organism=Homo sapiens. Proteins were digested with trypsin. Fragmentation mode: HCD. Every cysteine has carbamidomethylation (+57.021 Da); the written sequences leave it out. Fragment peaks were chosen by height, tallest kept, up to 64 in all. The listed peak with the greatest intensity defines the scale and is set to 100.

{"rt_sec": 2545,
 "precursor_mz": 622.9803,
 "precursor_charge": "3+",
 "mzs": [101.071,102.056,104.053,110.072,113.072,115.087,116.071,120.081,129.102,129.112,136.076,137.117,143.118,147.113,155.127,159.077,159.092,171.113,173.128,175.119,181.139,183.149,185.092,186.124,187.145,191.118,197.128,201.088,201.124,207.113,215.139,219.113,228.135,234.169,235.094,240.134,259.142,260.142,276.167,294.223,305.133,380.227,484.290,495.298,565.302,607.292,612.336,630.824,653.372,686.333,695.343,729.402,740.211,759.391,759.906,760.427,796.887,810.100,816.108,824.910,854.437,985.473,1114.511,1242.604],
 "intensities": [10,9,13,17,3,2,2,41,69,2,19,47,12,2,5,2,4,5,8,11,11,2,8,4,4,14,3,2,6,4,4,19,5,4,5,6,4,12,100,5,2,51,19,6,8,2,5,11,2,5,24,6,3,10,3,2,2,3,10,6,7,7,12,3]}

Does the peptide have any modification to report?
The answer is no.

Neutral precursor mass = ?
1865.919 Da, where the mass equals 3 times (m/z − 1.00728).

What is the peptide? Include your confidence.
FAMKEMGTPDVRIDTR
Match confidence: 99%

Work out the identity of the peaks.
ion	m/z
imm E	102.056
imm M	104.053
imm F	120.081
imm R	129.112
internal GT	159.077
y1	175.119
a2	191.118
b2	219.113
y2-NH3	259.142
internal MK	260.142
y2	276.167
y6(2+)	380.227
internal DVRI	484.290
y10(2+)	565.302
b5	607.292
y11(2+)	630.824
y12-H2O(2+)	686.333
y12(2+)	695.343
y13(2+)	759.391
y14(2+)	824.910

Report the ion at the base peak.
At m/z 276.167 the ion is y2, which denotes the last 2 residues (TR), charge 1+.